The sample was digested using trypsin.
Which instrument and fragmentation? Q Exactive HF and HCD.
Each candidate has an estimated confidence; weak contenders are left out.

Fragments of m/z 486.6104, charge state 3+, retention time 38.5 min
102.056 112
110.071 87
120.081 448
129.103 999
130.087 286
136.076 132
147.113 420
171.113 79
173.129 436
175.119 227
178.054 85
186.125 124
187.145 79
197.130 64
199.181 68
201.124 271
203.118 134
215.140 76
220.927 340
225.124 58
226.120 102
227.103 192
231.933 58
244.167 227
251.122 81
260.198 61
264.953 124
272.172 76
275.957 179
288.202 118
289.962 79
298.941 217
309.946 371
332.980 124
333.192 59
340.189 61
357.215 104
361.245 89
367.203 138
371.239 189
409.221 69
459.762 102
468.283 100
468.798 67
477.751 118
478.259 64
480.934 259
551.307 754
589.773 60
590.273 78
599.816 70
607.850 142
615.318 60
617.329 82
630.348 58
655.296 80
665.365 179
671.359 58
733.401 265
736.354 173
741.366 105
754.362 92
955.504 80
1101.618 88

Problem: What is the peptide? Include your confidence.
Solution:
#1 KDIPAFRPGDTLK (99%)

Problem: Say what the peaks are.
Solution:
120.081	immonium F
129.103	y1-H2O
130.087	y1-NH3
147.113	y1
226.120	b2-H2O
227.103	b2-NH3
260.198	y2
340.189	b3-NH3
357.215	b3
361.245	y3
480.934	prec-NH3³⁺
551.307	y10²⁺
599.816	b11²⁺
607.850	y11²⁺
630.348	y6
665.365	y12²⁺
1101.618	y10

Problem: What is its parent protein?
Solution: Large ribosomal subunit protein bL19 (rplS, A0ABT6THC1, Cohnella hashimotonis), residues 14 to 26.

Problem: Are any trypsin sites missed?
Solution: 1: after K1.

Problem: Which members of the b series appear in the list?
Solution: b3 and b11.

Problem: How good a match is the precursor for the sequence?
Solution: The computed m/z is 486.6085; the error is therefore +3.8 ppm.